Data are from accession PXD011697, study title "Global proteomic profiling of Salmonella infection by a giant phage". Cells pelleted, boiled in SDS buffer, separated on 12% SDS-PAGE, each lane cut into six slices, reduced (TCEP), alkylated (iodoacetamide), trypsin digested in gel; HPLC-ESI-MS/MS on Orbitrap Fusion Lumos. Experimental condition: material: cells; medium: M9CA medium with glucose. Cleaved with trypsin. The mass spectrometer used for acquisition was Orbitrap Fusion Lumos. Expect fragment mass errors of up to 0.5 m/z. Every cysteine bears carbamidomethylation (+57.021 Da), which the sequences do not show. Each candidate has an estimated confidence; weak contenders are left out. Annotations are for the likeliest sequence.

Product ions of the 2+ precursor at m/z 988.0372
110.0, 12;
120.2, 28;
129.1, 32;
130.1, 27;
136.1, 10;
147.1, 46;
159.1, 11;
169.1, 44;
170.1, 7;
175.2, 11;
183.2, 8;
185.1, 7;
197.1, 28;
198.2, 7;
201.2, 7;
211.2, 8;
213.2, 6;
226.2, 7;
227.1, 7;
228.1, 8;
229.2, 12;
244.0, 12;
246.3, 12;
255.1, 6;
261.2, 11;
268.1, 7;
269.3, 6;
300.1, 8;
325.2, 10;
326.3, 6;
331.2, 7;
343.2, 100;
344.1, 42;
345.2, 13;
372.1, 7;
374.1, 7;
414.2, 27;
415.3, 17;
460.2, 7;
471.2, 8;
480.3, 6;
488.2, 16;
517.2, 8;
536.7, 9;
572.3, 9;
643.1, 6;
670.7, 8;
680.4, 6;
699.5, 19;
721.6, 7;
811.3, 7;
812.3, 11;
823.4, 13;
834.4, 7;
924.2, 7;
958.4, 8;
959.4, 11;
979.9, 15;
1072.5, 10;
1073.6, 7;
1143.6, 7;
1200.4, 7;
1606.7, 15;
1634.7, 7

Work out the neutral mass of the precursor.
In daltons, 1974.060, from (m/z − 1.00728) × 2.

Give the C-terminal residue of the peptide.
Lysine (K)

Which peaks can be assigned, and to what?
147.1: y1 +K, 246.3: y2 +V, 343.2: y3 +P, 414.2: y4 +A, 488.2: b4, 811.3: b7 +PII, 958.4: b8 +F, 536.7: b9(2+) +L, 572.3: b10(2+) +A, 129.1: y1-H2O, 228.1: y2-H2O, 229.2: y2-NH3, 325.2: y3-H2O, 471.2: b4-NH3, 680.4: b6-H2O, 460.2: a4, 120.2: imm F

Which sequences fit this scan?
ESDRPIIFLAGGTGFAPVK (firm, 99%)

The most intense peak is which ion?
The ion at m/z 343.2 is y3, corresponding to the last 3 residues (PVK), charge 1+.

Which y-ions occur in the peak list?
y1, y2, y3 and y4.

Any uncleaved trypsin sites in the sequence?
None.